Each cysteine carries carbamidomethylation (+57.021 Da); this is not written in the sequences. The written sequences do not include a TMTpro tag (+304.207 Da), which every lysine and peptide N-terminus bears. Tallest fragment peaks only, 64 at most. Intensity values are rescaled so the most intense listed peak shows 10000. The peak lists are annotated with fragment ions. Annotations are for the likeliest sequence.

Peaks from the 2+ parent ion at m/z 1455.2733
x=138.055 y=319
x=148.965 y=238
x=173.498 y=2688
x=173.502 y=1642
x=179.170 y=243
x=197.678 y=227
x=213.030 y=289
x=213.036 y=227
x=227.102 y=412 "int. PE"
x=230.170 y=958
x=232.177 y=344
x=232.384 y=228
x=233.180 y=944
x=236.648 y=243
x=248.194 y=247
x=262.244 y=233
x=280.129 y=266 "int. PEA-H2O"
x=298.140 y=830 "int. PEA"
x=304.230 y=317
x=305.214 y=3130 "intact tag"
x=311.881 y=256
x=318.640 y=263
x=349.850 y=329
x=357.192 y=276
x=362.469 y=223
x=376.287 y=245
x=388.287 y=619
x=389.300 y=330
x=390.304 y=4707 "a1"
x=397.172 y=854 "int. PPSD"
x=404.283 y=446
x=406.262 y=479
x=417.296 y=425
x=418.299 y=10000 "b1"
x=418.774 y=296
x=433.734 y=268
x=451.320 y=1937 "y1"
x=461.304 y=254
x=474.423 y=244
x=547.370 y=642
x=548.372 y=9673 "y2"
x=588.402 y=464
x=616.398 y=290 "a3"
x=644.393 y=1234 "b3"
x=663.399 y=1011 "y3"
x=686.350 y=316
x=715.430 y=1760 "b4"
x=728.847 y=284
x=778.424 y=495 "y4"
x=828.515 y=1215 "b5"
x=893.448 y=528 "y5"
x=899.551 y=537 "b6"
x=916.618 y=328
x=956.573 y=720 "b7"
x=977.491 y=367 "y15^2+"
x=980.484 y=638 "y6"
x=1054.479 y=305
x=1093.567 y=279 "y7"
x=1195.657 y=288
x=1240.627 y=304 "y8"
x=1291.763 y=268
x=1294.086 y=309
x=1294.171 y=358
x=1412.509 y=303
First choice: IPEALAGPPSDFGLFLSDDDPK (0.99)
Molecular formula: C121[13C]14H207N25[15N]4O41
Error: -1.2 ppm
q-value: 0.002
Protein's organism: Rattus norvegicus
Precursor neutral mass: 2908.532 Da
Residues whose order the peaks leave open: P2-E3, P8-L14

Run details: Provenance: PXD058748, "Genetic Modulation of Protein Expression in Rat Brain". The specimen is from Rattus norvegicus. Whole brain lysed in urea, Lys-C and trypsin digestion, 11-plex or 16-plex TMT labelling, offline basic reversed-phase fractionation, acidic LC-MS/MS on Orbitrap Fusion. Recorded for this sample: material: whole brain. Protein digestion was performed with trypsin. Data were collected with HCD fragmentation on Orbitrap Fusion.